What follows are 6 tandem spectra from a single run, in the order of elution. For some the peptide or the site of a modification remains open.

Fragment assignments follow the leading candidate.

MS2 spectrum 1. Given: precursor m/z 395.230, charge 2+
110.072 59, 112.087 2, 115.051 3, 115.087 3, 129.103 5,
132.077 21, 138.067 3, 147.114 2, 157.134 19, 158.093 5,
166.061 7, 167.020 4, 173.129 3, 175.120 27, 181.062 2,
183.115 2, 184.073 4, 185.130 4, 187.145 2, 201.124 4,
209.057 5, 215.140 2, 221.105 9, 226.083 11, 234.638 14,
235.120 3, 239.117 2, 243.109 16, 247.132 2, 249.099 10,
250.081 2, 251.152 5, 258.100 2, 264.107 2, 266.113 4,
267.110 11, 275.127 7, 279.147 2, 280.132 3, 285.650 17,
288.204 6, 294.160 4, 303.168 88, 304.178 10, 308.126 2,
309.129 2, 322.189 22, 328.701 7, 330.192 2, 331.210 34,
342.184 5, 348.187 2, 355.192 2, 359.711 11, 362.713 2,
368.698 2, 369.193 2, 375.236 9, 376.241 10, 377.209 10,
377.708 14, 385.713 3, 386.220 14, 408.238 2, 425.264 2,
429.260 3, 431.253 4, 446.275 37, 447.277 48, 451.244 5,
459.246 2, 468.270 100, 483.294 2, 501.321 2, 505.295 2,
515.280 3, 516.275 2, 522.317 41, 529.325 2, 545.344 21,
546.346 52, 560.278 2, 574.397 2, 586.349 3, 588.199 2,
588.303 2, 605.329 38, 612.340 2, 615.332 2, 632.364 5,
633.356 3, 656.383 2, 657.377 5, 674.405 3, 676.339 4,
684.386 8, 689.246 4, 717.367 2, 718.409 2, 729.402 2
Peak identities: imm. H 110.072, imm. R-NH3 112.087, a2 157.134, y1-NH3 158.093, y1 175.120, b2 185.130, y4^2 234.638, internal-HH-CO 247.132, internal-LH 251.152, internal-HH 275.127, y5^2 303.168, b3-H2O 304.178, b3 322.189, y3 331.210, y6^2 359.711, parent-H2O^2 386.220, a4 431.253, y4-NH3 451.244, b4 459.246, y4 468.270, b5 516.275, y5-NH3 588.303, y5 605.329, y6 718.409
Best candidate: ALHHGVR
Match probability: 0.99
Alternative assignments: none close
Elemental formula: C34H56N14O8; Monoisotopic mass: 788.4406 Da; Explained intensity: 48%; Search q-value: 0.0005; Species: Nitratidesulfovibrio vulgaris

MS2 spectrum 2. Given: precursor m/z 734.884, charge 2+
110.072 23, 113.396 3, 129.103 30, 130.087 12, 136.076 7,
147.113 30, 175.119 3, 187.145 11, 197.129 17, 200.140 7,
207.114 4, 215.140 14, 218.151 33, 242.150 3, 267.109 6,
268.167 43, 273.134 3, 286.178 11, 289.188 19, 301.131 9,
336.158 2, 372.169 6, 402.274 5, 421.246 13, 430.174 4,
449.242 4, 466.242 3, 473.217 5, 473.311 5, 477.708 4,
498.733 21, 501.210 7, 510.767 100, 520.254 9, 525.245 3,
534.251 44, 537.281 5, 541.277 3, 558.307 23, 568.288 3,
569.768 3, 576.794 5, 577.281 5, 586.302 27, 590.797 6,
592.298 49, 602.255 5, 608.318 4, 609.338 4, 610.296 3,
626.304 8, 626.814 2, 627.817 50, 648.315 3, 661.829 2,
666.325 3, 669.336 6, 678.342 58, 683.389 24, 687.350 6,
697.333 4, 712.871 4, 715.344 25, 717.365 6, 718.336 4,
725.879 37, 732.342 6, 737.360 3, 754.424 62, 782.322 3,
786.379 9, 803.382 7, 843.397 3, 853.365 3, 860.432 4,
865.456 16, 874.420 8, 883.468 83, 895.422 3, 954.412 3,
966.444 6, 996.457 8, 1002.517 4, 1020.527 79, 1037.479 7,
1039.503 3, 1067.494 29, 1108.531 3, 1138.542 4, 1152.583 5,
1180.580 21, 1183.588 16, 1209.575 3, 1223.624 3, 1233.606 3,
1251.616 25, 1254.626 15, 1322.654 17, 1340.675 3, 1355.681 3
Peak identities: imm. H 110.072, y1-H2O 129.103, y1-NH3 130.087, imm. Y 136.076, y1 147.113, a2 187.145, b2-H2O 197.129, y2-H2O 200.140, b2 215.140, y2 218.151, internal-HE 267.109, b3-H2O 268.167, internal-YH-CO 273.134, b3 286.178, y3 289.188, internal-YH 301.131, internal-TAY 336.158, internal-AYH 372.169, y4 402.274, a4 421.246, internal-YHE 430.174, b4 449.242, internal-TAYH 473.217, y5 473.311, b9^2 498.733, internal-AYHE 501.210, y10^2 510.767, b10-H2O^2 525.245, b10^2 534.251, a5 558.307, b5-H2O 568.288, b5 586.302, b11^2 590.797, y11^2 592.298, y6-NH3 609.338, y12^2 627.817, b13^2 661.829, y13-H2O^2 669.336, y13^2 678.342, y7 683.389, a6 687.350, b6-H2O 697.333, b6 715.344, parent-H2O^2 725.879, y8 754.424, b7 786.379, b8 843.397, y9-H2O 865.456, y9 883.468, b9 996.457, y10-H2O 1002.517, y10 1020.527, a10 1039.503, b10 1067.494, a11 1152.583, b11 1180.580, y11 1183.588, a12 1223.624, b12-H2O 1233.606, b12 1251.616, y12 1254.626, b13 1322.654, y13 1355.681
Best candidate: ITAYHEAGH[Oxidation]ALAAK
Match probability: 0.90
Alternative assignments: none close
Elemental formula: C65H101N19O20; Monoisotopic mass: 1467.7470 Da; Explained intensity: 89%; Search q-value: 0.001; Species: Nitratidesulfovibrio vulgaris

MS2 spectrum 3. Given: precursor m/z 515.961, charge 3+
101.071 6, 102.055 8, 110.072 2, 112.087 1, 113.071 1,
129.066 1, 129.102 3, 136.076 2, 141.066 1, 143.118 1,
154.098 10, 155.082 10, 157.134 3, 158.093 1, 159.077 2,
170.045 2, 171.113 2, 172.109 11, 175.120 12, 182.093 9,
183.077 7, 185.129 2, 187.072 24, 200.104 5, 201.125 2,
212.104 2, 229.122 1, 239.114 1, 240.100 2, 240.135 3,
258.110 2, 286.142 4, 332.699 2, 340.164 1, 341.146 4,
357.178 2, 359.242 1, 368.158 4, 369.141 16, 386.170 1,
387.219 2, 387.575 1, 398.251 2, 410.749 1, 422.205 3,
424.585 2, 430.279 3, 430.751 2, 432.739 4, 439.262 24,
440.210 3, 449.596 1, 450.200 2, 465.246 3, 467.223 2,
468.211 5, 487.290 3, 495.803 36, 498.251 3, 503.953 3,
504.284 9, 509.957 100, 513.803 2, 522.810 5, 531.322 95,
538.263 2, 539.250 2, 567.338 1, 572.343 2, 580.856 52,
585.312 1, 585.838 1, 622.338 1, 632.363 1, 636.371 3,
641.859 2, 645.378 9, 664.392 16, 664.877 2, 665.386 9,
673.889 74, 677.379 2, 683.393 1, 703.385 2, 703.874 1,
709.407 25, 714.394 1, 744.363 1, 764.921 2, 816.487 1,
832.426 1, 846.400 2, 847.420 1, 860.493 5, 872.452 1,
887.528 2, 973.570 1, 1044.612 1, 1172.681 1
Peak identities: a1 101.071, imm. E 102.055, imm. H 110.072, imm. R-NH3 112.087, internal-AG 129.066, internal-VA-CO 143.118, internal-AL-CO 157.134, y1-NH3 158.093, internal-GE-CO 159.077, internal-VA 171.113, a2 172.109, y1 175.120, b2-H2O 182.093, b2-NH3 183.077, internal-AL 185.129, internal-GE 187.072, b2 200.104, b3-H2O 239.114, b3-NH3 240.100, internal-AGE 258.110, internal-GEV 286.142, y6^2 332.699, internal-AGEV 357.178, y3 359.242, b4-H2O 368.158, b4-NH3 369.141, b4 386.170, internal-ALGR 398.251, y7^2 410.749, y4 430.279, y8-NH3^2 430.751, b9-H2O^2 432.739, y8^2 439.262, y13^3 449.596, b5-H2O 467.223, b5-NH3 468.211, y9-NH3^2 487.290, y9^2 495.803, parent-H2O^3 509.957, y10-NH3^2 522.810, y10^2 531.322, b6-H2O 538.263, b6-NH3 539.250, y5 567.338, y11-NH3^2 572.343, y11^2 580.856, b12-H2O^2 585.312, y12-H2O^2 636.371, b13-H2O^2 641.859, y12^2 645.378, y6 664.392, y13-H2O^2 664.877, y13^2 673.889, b14-H2O^2 677.379, y14^2 709.407, y8-NH3 860.493, y9-NH3 973.570, y10-NH3 1044.612
Best candidate: QAGEVALGRPHALAR
Match probability: 0.99
Alternative assignments: none close
Elemental formula: C66H112N24O19; Monoisotopic mass: 1544.8536 Da; Explained intensity: 85%; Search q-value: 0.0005; Species: Nitratidesulfovibrio vulgaris

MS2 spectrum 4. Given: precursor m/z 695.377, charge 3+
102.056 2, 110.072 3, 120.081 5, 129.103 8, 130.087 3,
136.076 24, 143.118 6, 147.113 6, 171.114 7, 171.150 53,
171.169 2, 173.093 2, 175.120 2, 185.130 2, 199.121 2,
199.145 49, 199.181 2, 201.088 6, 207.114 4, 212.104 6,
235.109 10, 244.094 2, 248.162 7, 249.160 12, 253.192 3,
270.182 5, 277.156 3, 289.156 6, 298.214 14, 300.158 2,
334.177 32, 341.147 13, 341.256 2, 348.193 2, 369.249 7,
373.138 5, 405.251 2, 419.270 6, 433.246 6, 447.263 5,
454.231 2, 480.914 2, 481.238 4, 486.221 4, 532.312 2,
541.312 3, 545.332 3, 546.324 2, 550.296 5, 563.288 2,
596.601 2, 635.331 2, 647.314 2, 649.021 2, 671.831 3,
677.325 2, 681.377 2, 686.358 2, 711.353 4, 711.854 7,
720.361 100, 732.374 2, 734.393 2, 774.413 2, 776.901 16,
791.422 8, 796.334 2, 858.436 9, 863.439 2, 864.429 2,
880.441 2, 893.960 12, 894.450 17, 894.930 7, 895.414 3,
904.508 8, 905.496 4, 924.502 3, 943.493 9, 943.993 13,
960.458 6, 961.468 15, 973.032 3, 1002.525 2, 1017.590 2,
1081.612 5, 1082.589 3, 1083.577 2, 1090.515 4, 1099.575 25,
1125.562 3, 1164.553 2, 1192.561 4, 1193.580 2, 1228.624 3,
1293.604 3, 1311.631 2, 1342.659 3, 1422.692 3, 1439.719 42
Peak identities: no ion series assigned
Best candidate: unassigned

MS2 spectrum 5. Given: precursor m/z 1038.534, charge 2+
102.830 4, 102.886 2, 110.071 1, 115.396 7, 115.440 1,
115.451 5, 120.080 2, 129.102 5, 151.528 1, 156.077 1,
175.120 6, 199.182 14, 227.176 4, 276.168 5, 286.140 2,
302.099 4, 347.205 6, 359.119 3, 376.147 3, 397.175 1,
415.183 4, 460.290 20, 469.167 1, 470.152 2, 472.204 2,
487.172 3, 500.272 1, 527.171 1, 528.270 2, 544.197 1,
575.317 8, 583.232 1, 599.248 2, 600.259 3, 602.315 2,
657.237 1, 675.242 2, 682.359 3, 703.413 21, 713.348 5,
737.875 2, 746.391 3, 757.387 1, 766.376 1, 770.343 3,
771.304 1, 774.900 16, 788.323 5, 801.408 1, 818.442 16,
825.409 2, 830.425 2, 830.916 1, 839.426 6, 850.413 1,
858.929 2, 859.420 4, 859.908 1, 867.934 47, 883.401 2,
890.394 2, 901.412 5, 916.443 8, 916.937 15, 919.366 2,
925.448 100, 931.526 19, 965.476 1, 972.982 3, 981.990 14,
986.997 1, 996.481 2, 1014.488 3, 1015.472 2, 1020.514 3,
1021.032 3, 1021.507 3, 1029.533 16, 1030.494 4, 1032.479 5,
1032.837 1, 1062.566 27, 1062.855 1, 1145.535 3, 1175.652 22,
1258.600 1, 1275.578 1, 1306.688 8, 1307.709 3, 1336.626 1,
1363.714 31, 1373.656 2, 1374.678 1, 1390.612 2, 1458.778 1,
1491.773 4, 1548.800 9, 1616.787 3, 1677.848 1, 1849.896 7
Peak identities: y1 175.120, a2 199.182, b2 227.176, y2 276.168, internal-IN[Deamidated]G 286.140, internal-N[Deamidated]GE 302.099, y3 347.205, internal-N[Deamidated]GEG 359.119, internal-IN[Deamidated]GE 415.183, y4 460.290, a5 500.272, b5 528.270, y5 575.317, y12^2 682.359, y6 703.413, b7 713.348, y13-NH3^2 737.875, y13^2 746.391, y14^2 774.900, y7-NH3 801.408, y7 818.442, y15-H2O^2 830.425, y15-NH3^2 830.916, y15^2 839.426, y16-H2O^2 858.929, y16-NH3^2 859.420, y16^2 867.934, b9-H2O 883.401, b9 901.412, y17-H2O^2 916.443, y17-NH3^2 916.937, y17^2 925.448, y8 931.526, y18-H2O^2 972.982, y18^2 981.990, b10-H2O 996.481, parent-H2O^2 1029.533, y9 1062.566, b11 1145.535, y10 1175.652, y11 1306.688, y12 1363.714, b13 1373.656, y13 1491.773, y14 1548.800, b15 1616.787, y15 1677.848, y17 1849.896
Best candidate: LIN[Deamidated]GEGQGMLMLDKDLATR
Match probability: 0.99
Alternative assignments: none close
Elemental formula: C87H150N24O30S2; Monoisotopic mass: 2075.0391 Da; Explained intensity: 81%; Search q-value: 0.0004; Species: Nitratidesulfovibrio vulgaris

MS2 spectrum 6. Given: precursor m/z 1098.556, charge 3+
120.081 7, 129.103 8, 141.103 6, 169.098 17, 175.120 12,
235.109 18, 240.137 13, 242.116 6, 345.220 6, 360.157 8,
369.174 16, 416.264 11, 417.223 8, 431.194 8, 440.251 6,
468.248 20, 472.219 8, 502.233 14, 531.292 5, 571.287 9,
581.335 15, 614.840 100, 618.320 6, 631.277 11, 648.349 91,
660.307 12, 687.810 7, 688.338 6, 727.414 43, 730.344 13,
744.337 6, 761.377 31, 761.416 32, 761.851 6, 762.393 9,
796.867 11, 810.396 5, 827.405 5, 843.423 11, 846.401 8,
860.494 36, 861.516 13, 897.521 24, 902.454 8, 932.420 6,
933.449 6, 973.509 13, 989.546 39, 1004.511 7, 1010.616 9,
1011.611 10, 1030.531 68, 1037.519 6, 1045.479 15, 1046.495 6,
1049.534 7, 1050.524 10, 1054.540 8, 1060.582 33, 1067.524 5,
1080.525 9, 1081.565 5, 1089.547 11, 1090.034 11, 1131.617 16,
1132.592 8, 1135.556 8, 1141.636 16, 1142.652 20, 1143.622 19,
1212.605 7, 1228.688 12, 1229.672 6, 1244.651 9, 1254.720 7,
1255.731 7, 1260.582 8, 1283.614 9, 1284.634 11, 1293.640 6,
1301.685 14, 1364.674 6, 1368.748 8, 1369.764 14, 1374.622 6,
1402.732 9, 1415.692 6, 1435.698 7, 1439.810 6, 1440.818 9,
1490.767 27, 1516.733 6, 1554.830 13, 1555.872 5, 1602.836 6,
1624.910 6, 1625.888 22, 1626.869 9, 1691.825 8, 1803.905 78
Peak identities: imm. F 120.081, y1 175.120, y4 417.223, y6 660.307, y7-NH3 744.337, b15^2 761.377, b16^2 796.867, b17^2 846.401, b9 932.420, y9 973.509, y10 1030.531, y22^2 1081.565, y11 1143.622, y12 1244.651, b13 1260.582, y26^2 1283.614, y13-NH3 1284.634, y13 1301.685, b14 1374.622, y14 1402.732, y16 1602.836, b17 1691.825
Best candidate: THFATAVM[Oxidation]GISGANFAVAETGTIGLVTNEGNAR
Match probability: 0.60
Alternative assignments: TH[Oxidation]FATAVMGISGANFAVAETGTIGLVTNEGNAR 0.15

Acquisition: Species listed for the study: Nitratidesulfovibrio vulgaris str. Hildenborough and Methanococcus maripaludis S2. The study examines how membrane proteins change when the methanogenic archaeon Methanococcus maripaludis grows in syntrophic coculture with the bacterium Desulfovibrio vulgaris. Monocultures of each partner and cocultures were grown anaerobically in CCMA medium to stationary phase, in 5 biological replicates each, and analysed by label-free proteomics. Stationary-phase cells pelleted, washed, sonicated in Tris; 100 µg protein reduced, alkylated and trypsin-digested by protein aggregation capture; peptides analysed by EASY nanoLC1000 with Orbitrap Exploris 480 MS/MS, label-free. The sample: material: whole cells; medium: CCMA medium, anaerobic, 37 °C; time: stationary phase. The enzyme used for digestion was trypsin. Instrument: Orbitrap Exploris 480 (fragmentation by HCD).